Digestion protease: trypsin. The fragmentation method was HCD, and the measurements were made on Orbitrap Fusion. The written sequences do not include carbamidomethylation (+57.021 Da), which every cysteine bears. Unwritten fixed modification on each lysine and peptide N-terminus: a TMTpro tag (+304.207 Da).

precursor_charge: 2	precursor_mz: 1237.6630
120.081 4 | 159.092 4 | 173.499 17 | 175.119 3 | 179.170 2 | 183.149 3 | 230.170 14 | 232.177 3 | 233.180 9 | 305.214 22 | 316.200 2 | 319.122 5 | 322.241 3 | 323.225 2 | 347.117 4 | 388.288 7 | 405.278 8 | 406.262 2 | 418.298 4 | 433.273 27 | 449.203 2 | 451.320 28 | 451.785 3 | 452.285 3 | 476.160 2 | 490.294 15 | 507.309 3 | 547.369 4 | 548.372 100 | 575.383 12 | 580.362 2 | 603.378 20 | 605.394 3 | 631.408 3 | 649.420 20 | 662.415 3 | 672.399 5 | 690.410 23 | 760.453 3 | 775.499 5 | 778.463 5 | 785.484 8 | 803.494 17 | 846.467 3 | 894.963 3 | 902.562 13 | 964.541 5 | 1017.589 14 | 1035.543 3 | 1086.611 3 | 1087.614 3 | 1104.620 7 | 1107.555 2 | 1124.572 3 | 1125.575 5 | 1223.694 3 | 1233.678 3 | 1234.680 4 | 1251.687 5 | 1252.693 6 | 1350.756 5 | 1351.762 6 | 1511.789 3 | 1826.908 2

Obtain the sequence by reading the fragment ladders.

With m/z 1237.6630 and charge 2+, the precursor has a neutral mass of 2473.311 Da.

Reading the y ions from the C-terminus, with water plus a proton (19.018) as the start:
y1 451.320: +432.302 = K(+304.21)
y2 548.372: +97.052 = P
y3 649.420: +101.048 = T
y4 778.463: +129.043 = E
y5 964.541: +186.078 = W
y6 1124.572: +160.031 = C(+57.02)
End of the y ladder to MH+: 1349.75 = a gap, left open

With a proton (1.007) as the starting point, the b ladder from the N-terminus reads:
b1 433.273: +432.266 = Q with the terminal +304.21
b2 490.294: +57.021 = G
b3 603.378: +113.084 = L/I
b4 690.410: +87.032 = S
b5 803.494: +113.084 = L/I
b6 902.562: +99.068 = V
b7 1017.589: +115.027 = D
b8 1104.620: +87.031 = S
b9 1251.687: +147.067 = F
b10 1350.756: +99.069 = V

Peptide: QGLSLVDSFVCWETPK | calculated mass: 2473.317 Da. Caveat: nothing in these steps tells L from I.

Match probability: 0.99
What each peak is: 451.320 -> y(1)+ | 548.372 -> y(2)+ | 649.420 -> y(3)+ | 778.463 -> y(4)+ | 964.541 -> y(5)+ | 1124.572 -> y(6)+ | 433.273 -> b(1)+ | 490.294 -> b(2)+ | 603.378 -> b(3)+ | 690.410 -> b(4)+ | 803.494 -> b(5)+ | 902.562 -> b(6)+ | 1017.589 -> b(7)+ | 1104.620 -> b(8)+ | 1251.687 -> b(9)+ | 1350.756 -> b(10)+ | 631.408 -> y(3)-H2O+ | 760.453 -> y(4)-H2O+ | 1107.555 -> y(6)-NH3+ | 672.399 -> b(4)-H2O+ | 785.484 -> b(5)-H2O+ | 1086.611 -> b(8)-H2O+ | 1233.678 -> b(9)-H2O+ | 405.278 -> a(1)+ | 575.383 -> a(3)+ | 662.415 -> a(4)+ | 775.499 -> a(5)+ | 1223.694 -> a(9)+ | 319.122 -> int(CW-CO) | 347.117 -> int(CW) | 449.203 -> int(VDSF) | 476.160 -> int(CWE) | 120.081 -> Imm-F | 159.092 -> Imm-W | 305.214 -> cleaved tag | 1087.614 -> b(8)-H2O+ 13C | 1234.680 -> b(9)-H2O+ 13C | 1252.693 -> b(9)+ 13C | 1351.762 -> b(10)+ 13C